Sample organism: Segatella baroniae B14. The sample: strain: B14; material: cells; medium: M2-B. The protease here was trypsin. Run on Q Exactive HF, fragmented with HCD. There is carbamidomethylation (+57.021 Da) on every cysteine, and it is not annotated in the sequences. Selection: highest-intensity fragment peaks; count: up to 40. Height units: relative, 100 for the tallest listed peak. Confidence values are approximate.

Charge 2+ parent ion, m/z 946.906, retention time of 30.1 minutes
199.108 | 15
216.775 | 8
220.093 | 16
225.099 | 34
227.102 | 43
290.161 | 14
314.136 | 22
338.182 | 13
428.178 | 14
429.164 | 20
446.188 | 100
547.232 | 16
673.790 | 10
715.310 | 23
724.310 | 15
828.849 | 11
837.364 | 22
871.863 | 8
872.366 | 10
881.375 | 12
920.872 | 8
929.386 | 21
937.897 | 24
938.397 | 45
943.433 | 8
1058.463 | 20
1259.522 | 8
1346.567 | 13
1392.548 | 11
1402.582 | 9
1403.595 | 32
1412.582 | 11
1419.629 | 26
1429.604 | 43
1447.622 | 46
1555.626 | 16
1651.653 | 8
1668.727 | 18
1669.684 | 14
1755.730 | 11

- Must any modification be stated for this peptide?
  None to report.

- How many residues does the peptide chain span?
  17 residues in total.

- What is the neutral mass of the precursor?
  It is 1891.797 Da, since (m/z − 1.00728) × 2 gives that value.

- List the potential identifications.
  #1 HSLYGNRDDNSSTPESN | 0.99

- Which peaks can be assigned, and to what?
  y4 (446.188); b13 (1447.622); prec-17(2+) (938.397); internal PE (227.102); b13-18 (1429.604); b2 (225.099); a13 (1419.629); prec-18(2+) (937.897); b13-18(2+) (715.310); internal PES (314.136); b15(2+) (837.364); y4-17 (429.164); b9 (1058.463); y15 (1668.727); y2 (220.093); y5 (547.232); y14 (1555.626); b13(2+) (724.310); internal TP (199.108); y4-18 (428.178); b12 (1346.567); b3 (338.182); y13 (1392.548); b15-17(2+) (828.849); y16 (1755.730); b12(2+) (673.790); b16-17(2+) (872.366); b11 (1259.522); b16-18(2+) (871.863); y15-17 (1651.653); b8 (943.433)

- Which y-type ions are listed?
  y2, y4, y5, y13, y14, y15 and y16.

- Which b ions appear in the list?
  b2, b3, b8, b9, b11, b12, b13 and b15.

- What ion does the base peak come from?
  The signal at m/z 446.188 corresponds to y4, namely the last 4 residues (PESN), charge 1+.

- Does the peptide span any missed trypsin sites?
  The chain stayed uncut after R7, which makes 1.